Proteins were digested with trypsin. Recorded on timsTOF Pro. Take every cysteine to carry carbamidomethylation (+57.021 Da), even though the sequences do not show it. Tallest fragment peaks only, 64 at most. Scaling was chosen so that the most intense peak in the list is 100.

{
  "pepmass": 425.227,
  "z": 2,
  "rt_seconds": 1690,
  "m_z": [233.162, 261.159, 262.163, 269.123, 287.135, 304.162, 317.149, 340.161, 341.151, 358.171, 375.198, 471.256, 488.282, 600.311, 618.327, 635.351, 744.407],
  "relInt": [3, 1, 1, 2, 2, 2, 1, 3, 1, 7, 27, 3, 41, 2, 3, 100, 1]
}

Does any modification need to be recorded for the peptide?
None.

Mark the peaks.
y2 +ER 304.162, y3 +A 375.198, y4 +L 488.282, y5 +F 635.351, y2-NH3 287.135, y3-NH3 358.171, y4-NH3 471.256, y5-NH3 618.327, internal-FL 261.159

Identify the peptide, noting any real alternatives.
DVFLAER 0.99

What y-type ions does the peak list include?
y2, y3, y4 and y5.

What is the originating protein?
TonB-dependent outer membrane receptor (CCNA_01155, A0A0H3C8S1), residues 604 to 610.